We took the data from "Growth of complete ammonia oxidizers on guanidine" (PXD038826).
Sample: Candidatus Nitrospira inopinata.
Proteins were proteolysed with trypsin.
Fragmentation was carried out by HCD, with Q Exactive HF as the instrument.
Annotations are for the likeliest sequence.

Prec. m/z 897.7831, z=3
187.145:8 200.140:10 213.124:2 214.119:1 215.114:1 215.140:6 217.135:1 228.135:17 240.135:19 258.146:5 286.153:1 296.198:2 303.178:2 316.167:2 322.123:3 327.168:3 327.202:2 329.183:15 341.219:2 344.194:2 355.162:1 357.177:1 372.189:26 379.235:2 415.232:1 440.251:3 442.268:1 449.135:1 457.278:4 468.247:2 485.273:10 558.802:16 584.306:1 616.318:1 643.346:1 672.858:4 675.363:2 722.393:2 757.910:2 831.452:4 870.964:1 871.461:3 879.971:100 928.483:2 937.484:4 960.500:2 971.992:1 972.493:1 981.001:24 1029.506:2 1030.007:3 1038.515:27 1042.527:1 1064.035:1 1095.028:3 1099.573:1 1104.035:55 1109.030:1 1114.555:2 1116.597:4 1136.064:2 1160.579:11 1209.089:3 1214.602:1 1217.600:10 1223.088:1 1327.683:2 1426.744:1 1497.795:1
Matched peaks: y2 +QR = 303.178, y6 = 675.363, y8 +GV = 831.452, y9 +E = 960.500, y10 +R = 1116.597, y10++ = 558.802, y12++ +LD = 672.858, y13++ +V = 722.393, y14++ +A = 757.910, y16++ +PF = 879.971, y17++ +D = 937.484, y18++ +S = 981.001, y19++ +D = 1038.515, y20++ +M = 1104.035, y21++ +I = 1160.579, y22++ +N = 1217.600, b2 +(carb)-TI = 258.146, b3 +N = 372.189, b4 +I = 485.273, b5 +M = 616.318, y2-NH3 = 286.153, y10-NH3 = 1099.573, y11-NH3 = 1214.602, y12-NH3 = 1327.683, y13-NH3 = 1426.744, y14-NH3 = 1497.795, y16-H2O++ = 870.964, y16-NH3++ = 871.461, y17-H2O++ = 928.483, y18-H2O++ = 971.992, y18-NH3++ = 972.493, y19-H2O++ = 1029.506, y19-NH3++ = 1030.007, y20-H2O++ = 1095.028, y22-NH3++ = 1209.089, b2-H2O = 240.135, b3-NH3 = 355.162, b4-NH3 = 468.247, a3 = 344.194, a4 = 457.278, internal IN-CO = 200.140, internal GVG = 214.119, internal IN = 228.135, internal PFA = 316.167, internal INI = 341.219, internal PFAV = 415.232, internal MDSD = 449.135, internal PFAVLD = 643.346
Proposed peptides:
- (carb)-TINIMDSDPFAVLDREGVGALMQR (fairly high)
Modifications: carbamylation on the N-terminus | Formula: C114H187N33O38S2 | Mass error: +4.4 ppm | Backbone bonds with an ion: 15 of 23 | Precursor neutral mass: 2690.327 Da | Residues whose order the peaks leave open: T1-I2, P9-F10, L13-D14, G17-V18, G19-M22, Q23-R24